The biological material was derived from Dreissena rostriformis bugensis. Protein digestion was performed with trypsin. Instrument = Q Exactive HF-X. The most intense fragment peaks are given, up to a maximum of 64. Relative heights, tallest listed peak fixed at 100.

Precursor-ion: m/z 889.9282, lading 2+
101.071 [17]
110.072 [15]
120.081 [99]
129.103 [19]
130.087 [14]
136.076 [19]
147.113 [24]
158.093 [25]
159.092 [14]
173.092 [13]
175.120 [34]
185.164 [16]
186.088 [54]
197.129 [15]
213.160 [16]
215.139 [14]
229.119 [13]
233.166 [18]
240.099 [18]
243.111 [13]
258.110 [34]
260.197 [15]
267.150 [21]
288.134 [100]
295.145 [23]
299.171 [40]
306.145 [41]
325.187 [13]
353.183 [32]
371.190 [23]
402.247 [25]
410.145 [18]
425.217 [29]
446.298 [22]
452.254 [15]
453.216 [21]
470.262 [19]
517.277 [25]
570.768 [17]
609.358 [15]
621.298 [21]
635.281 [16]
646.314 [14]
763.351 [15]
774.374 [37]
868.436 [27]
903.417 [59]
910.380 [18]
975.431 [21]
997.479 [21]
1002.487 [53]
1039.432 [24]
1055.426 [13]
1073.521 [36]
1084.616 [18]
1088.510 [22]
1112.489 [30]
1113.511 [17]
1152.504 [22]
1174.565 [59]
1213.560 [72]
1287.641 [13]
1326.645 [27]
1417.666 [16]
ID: GTFFITDEGSDYSVIK 99%
Molecular formula: C81H119N17O28; Theoretical neutral mass: 1777.8410 Da; Backbone bonds with an ion: 9 of 15; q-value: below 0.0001; Neutral mass: 1777.842 Da; Stretches of unproven order: G1-F3, T6-D7, G9-D11, S13-V14
Explained peaks: 147.113 y1, 260.197 y2, 446.298 y4, 609.358 y5, 868.436 y8, 997.479 y9, 1213.560 y11, 1326.645 y12, 306.145 b3, 453.216 b4, 129.103 y1-H2O, 130.087 y1-NH3, 288.134 b3-H2O, 425.217 a4, 120.081 imm(F), 136.076 imm(Y)